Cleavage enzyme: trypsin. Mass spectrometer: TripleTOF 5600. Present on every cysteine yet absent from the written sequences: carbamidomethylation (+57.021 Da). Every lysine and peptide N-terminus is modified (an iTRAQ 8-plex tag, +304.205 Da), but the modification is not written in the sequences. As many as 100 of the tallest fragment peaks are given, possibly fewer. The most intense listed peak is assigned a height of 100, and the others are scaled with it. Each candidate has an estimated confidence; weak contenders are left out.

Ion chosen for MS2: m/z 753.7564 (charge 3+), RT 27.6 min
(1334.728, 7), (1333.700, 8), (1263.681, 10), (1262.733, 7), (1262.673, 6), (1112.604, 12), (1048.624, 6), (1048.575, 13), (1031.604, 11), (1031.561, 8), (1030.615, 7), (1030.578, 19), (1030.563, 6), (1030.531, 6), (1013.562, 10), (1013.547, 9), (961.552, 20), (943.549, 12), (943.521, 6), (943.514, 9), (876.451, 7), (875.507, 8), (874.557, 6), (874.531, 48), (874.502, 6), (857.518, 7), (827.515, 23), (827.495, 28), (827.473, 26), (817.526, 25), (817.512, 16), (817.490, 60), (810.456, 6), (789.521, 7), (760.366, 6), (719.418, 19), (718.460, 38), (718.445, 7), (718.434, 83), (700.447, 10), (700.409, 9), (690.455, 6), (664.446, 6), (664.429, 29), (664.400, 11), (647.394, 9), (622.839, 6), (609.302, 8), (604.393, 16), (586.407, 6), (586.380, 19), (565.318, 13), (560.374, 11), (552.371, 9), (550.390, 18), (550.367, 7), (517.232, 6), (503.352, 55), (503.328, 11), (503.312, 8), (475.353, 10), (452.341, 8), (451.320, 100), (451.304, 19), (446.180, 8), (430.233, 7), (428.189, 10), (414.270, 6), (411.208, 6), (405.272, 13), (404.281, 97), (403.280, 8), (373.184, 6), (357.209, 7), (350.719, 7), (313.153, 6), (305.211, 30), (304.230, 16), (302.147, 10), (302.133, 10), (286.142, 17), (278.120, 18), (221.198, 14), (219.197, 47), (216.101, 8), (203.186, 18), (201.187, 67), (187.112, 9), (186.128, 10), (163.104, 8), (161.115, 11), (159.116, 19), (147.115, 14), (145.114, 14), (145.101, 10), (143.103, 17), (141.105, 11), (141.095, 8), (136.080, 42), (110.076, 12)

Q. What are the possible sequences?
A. VVTNVGSSVDAVYNVK (secure, 99%)

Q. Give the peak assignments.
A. 451.320 = y_1, 404.281 = b_1, 503.352 = b_2, 874.531 = b_6, 305.211 = whole tag, 664.429 = y_3, 827.495 = y_4, 961.552 = b_7, 586.380 = b_3-H2O, 1030.578 = b_8-H2O, 550.390 = y_2, 286.142 = int. VDA, 604.393 = b_3, 817.512 = b_5, 1048.575 = b_8, 943.549 = b_7-H2O, 1112.604 = y_7, 475.353 = a_2, 302.133 = int. SVD, 647.394 = y_3-NH3, 1031.561 = b_8-NH3, 1333.700 = b_11, 857.518 = b_6-NH3, 718.445 = b_4, 1262.673 = b_10, 810.456 = y_4-NH3

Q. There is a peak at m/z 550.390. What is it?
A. m/z 550.390, ion y_2, the last 2 residues (VK), charge 1+.

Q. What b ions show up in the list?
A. b1, b2, b3, b4, b5, b6, b7, b8, b10 and b11.

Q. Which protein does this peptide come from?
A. Subtilisin-like protease SBT1.4 (Ahy_A09g045403, A0A445BMB0), residues 697 to 712.